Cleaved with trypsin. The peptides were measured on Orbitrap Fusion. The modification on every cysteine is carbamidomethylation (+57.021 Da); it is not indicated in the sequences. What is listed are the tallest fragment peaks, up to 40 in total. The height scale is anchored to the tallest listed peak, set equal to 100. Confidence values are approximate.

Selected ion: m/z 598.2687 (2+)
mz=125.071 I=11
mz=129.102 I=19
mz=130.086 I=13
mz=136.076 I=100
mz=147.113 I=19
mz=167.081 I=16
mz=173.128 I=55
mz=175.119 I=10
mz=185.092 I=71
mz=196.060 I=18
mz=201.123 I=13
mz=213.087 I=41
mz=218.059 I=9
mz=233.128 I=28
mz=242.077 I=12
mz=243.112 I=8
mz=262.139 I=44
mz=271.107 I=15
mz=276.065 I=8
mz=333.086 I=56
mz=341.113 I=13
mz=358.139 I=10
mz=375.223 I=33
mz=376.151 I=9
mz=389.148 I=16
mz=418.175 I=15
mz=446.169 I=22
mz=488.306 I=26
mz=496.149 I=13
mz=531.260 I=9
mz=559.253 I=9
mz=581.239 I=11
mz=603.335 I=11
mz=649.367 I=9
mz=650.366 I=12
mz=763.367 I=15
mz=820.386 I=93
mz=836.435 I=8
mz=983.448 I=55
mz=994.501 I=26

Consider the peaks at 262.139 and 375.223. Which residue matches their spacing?
A gap of 113.084 fits leucine or isoleucine (L/I), residue mass 113.084.

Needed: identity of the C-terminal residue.
That is lysine (K).

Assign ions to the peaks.
y1 147.113
y2 262.139
y3 375.223
y4 488.306
y5 603.335
y6 763.367
y7 820.386
y8 983.448
b2 213.087
b3 376.151
y1-H2O 129.102
y1-NH3 130.086
b3-H2O 358.139
a2 185.092
internal GC 218.059
internal CD 276.065
internal GCD 333.086
internal CDL 389.148
internal GCDL 446.169
internal YGCD 496.149
imm. Y 136.076

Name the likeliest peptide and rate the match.
* DPYGCDLLDK (confident)

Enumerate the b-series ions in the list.
b2 and b3.

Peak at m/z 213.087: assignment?
Peak at m/z 213.087, assigned b2: the first 2 residues (DP), charge 1+.